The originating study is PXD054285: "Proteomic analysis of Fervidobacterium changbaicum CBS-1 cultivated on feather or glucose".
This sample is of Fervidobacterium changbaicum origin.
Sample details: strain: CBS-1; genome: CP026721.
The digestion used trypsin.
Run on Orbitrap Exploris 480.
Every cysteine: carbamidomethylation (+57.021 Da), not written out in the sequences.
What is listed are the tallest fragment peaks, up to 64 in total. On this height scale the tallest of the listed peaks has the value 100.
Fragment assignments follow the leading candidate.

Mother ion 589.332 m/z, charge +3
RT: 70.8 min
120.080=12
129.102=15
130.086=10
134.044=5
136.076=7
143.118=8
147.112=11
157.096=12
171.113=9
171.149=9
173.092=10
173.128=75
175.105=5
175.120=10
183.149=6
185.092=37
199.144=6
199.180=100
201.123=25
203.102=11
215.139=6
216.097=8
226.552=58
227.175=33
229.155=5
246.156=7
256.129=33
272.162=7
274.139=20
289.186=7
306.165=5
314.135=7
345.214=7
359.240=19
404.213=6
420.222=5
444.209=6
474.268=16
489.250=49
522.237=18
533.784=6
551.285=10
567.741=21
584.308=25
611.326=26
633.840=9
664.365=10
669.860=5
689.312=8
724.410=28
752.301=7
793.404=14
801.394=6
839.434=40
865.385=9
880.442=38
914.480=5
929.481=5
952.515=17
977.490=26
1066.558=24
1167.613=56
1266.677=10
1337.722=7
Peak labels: y1 +R 175.120, y2 +A 246.156, y3 +I 359.240, y4 +D 474.268, y5 +H 611.326, y5^2 306.165, y6 +I 724.410, y7 +D 839.434, y7^2 420.222, y8 +L 952.515, y9 +N 1066.558, y9^2 533.784, y10 +T 1167.613, y10^2 584.308, y11 +V 1266.677, y11^2 633.840, y12 +A 1337.722, b2 +II 227.175, a2 199.180, TTA-H2O internal 256.129, TAV internal 272.162, TTA internal 274.139, TNLD internal 444.209
Proposed peptides: {"IITTAVTNLDIHDIAR": "almost certain, 99%"}
Mods: none; Formula: C77H132N22O25; Theoretical neutral mass: 1764.9734 Da; Bond coverage: 13 of 15; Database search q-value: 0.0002; From protein: RNA methyltransferase (CBS1_01375, A0ABX5QQ10); Location: 21-36; Species: Fervidobacterium changbaicum; Measured neutral mass: 1764.974 Da; Stretches of unproven order: none